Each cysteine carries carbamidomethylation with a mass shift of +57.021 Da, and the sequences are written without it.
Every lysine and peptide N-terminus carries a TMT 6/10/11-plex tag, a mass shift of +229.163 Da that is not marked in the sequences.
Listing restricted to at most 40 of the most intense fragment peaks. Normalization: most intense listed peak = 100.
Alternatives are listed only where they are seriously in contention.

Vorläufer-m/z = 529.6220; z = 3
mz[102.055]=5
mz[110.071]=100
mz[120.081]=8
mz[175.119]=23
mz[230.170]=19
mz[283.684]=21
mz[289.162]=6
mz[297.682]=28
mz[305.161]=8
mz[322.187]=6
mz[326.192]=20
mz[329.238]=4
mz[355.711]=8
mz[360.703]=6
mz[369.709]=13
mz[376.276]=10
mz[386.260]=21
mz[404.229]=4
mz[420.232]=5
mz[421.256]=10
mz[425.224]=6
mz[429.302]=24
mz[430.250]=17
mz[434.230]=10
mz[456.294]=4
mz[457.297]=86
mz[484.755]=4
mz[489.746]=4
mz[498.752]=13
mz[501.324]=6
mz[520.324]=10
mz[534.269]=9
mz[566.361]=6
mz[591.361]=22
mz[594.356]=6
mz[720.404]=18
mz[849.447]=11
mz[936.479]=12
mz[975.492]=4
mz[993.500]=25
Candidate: VGAHGSEEAVVFR (confidence 99%)
Modified residues: only the fixed ones; Formula: C67[13C]4H112N19[15N]O21; Calculated monoisotopic mass: 1585.8415 Da; Backbone bonds with an ion: 12 of 12; Protein: Cytoskeleton-associated protein 4 (Ckap4, D3ZH41); Position in protein: 362-374; Neutral mass: 1585.844 Da; Order not fixed by the main ion series: none
Peak assignments:
102.06 → imm E
110.07 → imm H
120.08 → imm F
175.12 → y1
230.17 → intact tag
297.68 → b4++
305.16 → y2-NH3
322.19 → y2
326.19 → b5++
329.24 → b1
360.70 → y6++
369.71 → b6++
386.26 → b2
404.23 → y3-NH3
421.26 → y3
425.22 → y7++
429.30 → a3
434.23 → b7++
457.30 → b3
489.75 → b8-H2O++
498.75 → b8++
520.32 → y4
534.27 → b9++
566.36 → a4
591.36 → y5
594.36 → b4
720.40 → y6
849.45 → y7
936.48 → y8
975.49 → y9-H2O
993.50 → y9

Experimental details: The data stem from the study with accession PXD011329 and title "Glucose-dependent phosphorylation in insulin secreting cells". Species of origin: Rattus norvegicus. The sample: strain: INS-1E; material: cell lysate; medium: Krebs-Ringer bicarbonate HEPES buffer; extract: TiO2 phosphopeptide-enriched; multiplexed conditions: high glucose 16.7 mM and low glucose 2.5 mM at 5, 30 and 60 min. The protein sample was treated with trypsin for digestion. Data were collected on LTQ Orbitrap Elite.